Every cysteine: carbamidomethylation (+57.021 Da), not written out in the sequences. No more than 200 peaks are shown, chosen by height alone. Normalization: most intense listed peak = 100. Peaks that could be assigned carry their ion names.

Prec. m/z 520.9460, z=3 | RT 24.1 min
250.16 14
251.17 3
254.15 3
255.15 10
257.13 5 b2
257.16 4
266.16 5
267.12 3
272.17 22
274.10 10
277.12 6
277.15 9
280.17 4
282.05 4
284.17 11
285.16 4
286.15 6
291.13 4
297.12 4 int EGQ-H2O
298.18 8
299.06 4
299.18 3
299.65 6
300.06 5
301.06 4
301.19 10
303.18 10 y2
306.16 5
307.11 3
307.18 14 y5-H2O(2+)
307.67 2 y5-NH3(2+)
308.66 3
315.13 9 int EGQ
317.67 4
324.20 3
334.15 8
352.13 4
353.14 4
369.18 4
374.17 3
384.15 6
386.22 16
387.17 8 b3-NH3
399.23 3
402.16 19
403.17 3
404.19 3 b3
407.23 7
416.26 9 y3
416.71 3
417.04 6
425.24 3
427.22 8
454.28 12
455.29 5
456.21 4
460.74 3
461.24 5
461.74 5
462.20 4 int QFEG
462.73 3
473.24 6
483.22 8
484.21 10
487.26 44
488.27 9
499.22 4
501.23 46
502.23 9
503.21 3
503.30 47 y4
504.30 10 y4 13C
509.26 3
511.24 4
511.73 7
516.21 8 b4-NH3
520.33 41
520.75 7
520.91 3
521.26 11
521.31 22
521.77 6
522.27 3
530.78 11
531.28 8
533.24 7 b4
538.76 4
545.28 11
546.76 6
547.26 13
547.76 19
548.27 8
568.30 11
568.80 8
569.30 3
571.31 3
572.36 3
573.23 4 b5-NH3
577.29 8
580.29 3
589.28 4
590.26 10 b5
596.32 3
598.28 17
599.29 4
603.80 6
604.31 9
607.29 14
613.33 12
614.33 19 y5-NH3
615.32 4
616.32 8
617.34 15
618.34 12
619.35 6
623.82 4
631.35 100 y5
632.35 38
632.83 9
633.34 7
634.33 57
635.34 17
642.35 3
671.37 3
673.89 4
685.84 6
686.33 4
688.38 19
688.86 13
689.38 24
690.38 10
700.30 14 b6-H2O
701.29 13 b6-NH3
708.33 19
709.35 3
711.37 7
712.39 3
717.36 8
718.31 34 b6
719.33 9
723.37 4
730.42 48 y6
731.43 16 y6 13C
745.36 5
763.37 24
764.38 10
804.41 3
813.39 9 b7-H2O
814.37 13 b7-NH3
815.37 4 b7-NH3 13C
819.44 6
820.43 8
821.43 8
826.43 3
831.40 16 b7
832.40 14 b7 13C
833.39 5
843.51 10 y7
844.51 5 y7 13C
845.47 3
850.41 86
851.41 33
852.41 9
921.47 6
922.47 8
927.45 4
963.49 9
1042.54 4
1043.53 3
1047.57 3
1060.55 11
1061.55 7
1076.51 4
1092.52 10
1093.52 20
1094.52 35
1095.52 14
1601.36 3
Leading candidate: QQFEGQIVQSLQR, 90%
Molecular formula: C67H109N21O22 | Error: +6.8 ppm | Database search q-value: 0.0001
Apparently also in the isolation window: SEGQVPISEFTNPR [z=3] - y2 272.17, b3 274.10, y3 386.22, b4 402.16, y4 487.26, b5 501.23, b6 598.28, y5 634.33, b7 711.37, y6 763.37, y7 850.41, b9 927.45, y8 963.49, y9 1060.55

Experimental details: The sample was taken from Myxococcus xanthus DK 1622. Conditions of this sample: strain: DK1622 background; material: cells. Digestion protease: trypsin. Recorded with HCD fragmentation (instrument: Orbitrap Exploris 480).